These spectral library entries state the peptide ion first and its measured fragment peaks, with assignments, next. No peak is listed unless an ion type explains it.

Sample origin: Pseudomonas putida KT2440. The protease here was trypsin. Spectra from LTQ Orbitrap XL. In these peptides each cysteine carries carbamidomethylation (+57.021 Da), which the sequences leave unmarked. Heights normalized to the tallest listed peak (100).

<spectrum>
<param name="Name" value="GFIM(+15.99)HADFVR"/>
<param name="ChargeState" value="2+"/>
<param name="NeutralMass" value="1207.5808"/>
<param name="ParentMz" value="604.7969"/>
<moz>86.0967 120.0807 175.1187 177.1019 205.0971 318.1813 372.6901 414.2094 421.2537 446.2087 470.7523 502.7498 572.7972 607.3163 744.3775 827.4146 891.4090</moz>
<abundance>100 4 22 28 31 27 28 26 25 19 16 15 62 43 67 49 16</abundance>
<ion>"L/I immonium" "F immonium" "y1" "a2" "b2" "b3" "y6^2" "y7-CH4SO^2" "y3" "y7^2" "y8-CH4SO^2" "y8^2" "precursor-CH4SO^2" "y5" "y6" "y7-CH4SO" "y7"</ion>
</spectrum>
Reliability: 99%

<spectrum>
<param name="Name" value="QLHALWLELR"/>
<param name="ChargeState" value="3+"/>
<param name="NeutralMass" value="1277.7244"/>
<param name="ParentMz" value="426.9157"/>
<moz>102.0554 110.0713 159.0913 175.1187 288.2021 361.1993 362.1809 379.2069 399.2347 417.2449 432.2350 433.2189 450.2446 530.3287 545.3238 546.3065 563.3280 716.4078</moz>
<abundance>13 36 100 42 75 11 18 3 8 89 17 39 8 80 3 22 9 33</abundance>
<ion>"E immonium" "H immonium" "W immonium" "y1" "y2" "b3-H2O" "b3-NH3" "b3" "y3-H2O" "y3" "b4-H2O" "b4-NH3" "b4" "y4" "b5-H2O" "b5-NH3" "b5" "y5"</ion>
</spectrum>
Reliability: 99%

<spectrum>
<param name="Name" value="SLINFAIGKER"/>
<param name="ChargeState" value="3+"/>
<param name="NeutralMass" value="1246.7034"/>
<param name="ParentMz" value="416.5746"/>
<moz>87.0555 102.0548 120.0806 173.1278 175.1184 201.1227 228.1337 467.7581 489.2736 524.2960 602.3596 673.3923 820.4677</moz>
<abundance>5 5 100 63 23 11 10 5 9 5 11 3 5</abundance>
<ion>"N immonium" "E immonium" "F immonium" "a2" "y1" "b2" "internal IN" "y8^2" "y4" "y9^2" "y5" "y6" "y7"</ion>
</spectrum>
Reliability: 99%